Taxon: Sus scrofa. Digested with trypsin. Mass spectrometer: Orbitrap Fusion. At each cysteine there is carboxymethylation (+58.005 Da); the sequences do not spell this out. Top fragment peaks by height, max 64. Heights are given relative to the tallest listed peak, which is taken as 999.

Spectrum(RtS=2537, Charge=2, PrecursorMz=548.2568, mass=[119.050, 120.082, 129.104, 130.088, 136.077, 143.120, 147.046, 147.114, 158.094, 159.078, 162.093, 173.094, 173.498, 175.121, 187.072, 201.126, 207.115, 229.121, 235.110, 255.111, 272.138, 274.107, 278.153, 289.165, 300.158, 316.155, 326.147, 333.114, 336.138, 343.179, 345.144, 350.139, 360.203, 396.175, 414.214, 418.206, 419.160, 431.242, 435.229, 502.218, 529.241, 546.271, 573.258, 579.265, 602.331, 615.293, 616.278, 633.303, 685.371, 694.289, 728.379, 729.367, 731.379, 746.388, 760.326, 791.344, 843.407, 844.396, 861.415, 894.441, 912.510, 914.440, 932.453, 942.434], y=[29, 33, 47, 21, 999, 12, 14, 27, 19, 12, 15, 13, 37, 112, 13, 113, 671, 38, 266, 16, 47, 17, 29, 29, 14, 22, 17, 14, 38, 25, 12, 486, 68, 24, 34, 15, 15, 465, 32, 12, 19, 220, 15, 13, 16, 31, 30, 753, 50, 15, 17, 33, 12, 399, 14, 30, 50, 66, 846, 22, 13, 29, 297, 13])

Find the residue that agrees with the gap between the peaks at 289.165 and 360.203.
They sit 71.038 apart, and that matches alanine (A) (residue mass 71.037).

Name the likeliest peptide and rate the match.
YADLSDAANR - 99%

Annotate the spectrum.
136.077 imm Y, 158.094 y(1)-17, 159.078 int(AD-28), 175.121 y(1), 187.072 int(AD), 201.126 int(LS), 207.115 a(2), 229.121 int(DL), 235.110 b(2), 272.138 y(2)-17, 274.107 int(SDA), 289.165 y(2), 300.158 int(ADL), 316.155 int(DLS), 343.179 y(3)-17, 345.144 int(SDAA), 350.139 b(3), 360.203 y(3), 414.214 y(4)-17, 431.242 y(4), 529.241 y(5)-17, 546.271 y(5), 615.293 y(6)-18, 616.278 y(6)-17, 633.303 y(6), 728.379 y(7)-18, 729.367 y(7)-17, 746.388 y(7), 843.407 y(8)-18, 844.396 y(8)-17, 861.415 y(8), 914.440 y(9)-18, 932.453 y(9)

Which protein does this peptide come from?
Peripherin (PRPH, A0A8D0V205), residues 290 to 299; number of other genes with the same peptide: 4.